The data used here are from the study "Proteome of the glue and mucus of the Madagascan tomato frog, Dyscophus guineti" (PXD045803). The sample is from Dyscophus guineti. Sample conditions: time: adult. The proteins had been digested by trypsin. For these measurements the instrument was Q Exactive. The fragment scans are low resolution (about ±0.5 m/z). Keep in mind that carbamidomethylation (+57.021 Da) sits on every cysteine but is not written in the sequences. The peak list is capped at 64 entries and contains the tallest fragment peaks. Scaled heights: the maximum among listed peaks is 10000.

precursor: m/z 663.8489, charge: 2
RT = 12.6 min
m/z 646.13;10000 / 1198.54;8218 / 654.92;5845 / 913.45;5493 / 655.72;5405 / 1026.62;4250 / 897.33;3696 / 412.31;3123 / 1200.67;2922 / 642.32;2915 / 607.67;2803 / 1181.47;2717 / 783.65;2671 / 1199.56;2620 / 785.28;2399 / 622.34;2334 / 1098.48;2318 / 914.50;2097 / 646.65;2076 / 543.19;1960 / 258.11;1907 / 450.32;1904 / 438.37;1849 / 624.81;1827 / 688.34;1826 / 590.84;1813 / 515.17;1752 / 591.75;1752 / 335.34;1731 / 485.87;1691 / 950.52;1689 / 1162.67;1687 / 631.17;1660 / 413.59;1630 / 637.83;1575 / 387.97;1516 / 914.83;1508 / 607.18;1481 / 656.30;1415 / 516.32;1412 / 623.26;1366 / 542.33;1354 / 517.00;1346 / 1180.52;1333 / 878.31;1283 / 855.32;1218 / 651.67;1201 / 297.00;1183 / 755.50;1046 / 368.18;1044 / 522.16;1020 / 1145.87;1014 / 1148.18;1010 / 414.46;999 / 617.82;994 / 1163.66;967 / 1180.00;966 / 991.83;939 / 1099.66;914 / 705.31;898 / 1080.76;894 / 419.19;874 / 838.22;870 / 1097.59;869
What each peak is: 622.34 = y6; 785.28 = y7; 913.45 = y8; 1026.62 = y9; 1097.59 = y10; 1198.54 = y11; 542.33 = b5; 705.31 = b6; 950.52 = b9; 1180.52 = b11; 688.34 = b6-NH3; 1162.67 = b11-H2O; 654.92 = precursor-H2O^2; 914.50 = y8 isotope; 1163.66 = b11-H2O isotope; 1199.56 = y11 isotope
Sequence: KTAIQYTSGTEK (prob. 99%)
Modified residues: none | Chemical formula: C57H95N15O21 | Monoisotopic mass: 1325.6827 Da | Backbone bonds with an ion: 8 of 11 | Residues whose order the peaks leave open: T7-G9, T10-E11